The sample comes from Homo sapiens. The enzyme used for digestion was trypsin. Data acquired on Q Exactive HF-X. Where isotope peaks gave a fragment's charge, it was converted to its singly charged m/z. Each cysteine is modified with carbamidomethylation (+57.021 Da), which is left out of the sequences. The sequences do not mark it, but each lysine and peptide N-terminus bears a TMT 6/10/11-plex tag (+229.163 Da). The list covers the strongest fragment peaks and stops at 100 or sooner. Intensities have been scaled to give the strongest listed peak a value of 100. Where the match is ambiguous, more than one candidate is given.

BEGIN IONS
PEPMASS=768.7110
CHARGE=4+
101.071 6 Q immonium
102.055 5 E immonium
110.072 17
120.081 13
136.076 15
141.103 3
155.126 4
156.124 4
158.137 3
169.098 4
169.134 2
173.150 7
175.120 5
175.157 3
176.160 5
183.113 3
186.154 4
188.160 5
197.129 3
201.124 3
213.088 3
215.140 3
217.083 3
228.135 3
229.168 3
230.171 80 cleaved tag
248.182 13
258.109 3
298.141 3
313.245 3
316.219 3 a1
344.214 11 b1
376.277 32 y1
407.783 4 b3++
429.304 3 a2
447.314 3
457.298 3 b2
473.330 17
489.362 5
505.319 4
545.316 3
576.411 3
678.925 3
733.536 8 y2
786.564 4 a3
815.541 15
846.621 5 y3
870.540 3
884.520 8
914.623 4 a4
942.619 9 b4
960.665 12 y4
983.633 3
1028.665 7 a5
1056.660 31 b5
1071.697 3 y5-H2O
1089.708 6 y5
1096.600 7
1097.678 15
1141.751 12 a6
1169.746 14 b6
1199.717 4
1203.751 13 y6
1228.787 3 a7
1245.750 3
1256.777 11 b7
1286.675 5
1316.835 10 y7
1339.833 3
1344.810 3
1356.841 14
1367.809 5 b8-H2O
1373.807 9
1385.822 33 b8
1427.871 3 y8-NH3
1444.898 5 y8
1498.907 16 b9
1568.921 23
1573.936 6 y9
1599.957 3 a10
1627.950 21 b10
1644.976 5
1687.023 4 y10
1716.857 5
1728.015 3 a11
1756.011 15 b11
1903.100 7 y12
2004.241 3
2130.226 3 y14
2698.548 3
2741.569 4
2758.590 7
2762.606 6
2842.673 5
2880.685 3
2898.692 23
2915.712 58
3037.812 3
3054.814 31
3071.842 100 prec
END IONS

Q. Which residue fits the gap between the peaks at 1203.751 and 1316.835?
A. The interval measures 113.084 and matches leucine or isoleucine (L/I), residue mass 113.084.

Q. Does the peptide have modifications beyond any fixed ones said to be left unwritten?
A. No, there is none to report.

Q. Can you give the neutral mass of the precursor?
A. The value is 3070.815 Da, the product of (m/z − 1.00728) and 4.

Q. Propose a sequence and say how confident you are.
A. NLKQNLSELEQLNENLKK
P(correct): 0.99